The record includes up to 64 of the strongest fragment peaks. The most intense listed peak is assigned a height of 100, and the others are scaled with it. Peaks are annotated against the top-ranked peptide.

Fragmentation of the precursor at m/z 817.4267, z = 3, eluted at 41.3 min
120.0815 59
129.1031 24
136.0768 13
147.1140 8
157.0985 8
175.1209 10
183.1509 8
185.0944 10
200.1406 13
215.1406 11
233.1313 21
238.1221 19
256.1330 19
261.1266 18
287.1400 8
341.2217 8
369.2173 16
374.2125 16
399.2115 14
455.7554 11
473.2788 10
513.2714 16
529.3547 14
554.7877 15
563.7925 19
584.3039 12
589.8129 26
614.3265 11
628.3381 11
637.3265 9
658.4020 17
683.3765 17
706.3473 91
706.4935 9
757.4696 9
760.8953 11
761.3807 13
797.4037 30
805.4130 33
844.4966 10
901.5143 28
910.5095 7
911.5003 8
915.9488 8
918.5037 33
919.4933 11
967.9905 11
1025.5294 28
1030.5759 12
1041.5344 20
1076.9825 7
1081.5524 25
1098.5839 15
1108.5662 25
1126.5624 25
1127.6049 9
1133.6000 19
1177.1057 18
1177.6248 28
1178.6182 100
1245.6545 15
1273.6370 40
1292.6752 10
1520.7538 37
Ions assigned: imm F (120.0815), b12 (1273.6370), y14 (1520.7538), y9 (901.5143), y11 (1177.6248), y19++ (1041.5344), b3-H2O (238.1221), b3 (256.1330), y21++ (1133.6000), y22++ (1177.1057), y6 (658.4020), b4 (369.2173), y5 (529.3547), y10 (1030.5759), y18++ (967.9905), y14++ (760.8953), b2 (185.0944), y8 (844.4966), y12 (1292.6752), y1 (175.1209), y7 (757.4696), b12++ (637.3265), y17-NH3++ (915.9488), a2 (157.0985), a4 (341.2217), internal-SQA (287.1400)
Candidates, best first:
1. PSALFSQAKPMDFEGSVEGILAR, 99%
Modifications: none; Error: +11.1 ppm; Explained intensity: 37%; Source protein: L-glutamate gamma-semialdehyde dehydrogenase (C3Y92_01280, A0A4V0YQD7); Neutral mass: 2449.258 Da; Residues whose order the peaks leave open: S6-K9, P10-M11, G19-A22

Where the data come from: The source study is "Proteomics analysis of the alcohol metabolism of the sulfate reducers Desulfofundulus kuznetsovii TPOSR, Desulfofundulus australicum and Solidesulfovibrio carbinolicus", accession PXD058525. Sample conditions: material: cells; genotype: wild type; treatment: electron donor: methanol; dose: 20 mM; medium: sulfate basal medium with cobalt and vitamin B12; time: mid-exponential phase. Proteolysis was carried out with trypsin. Acquired on Orbitrap Exploris 480 with HCD.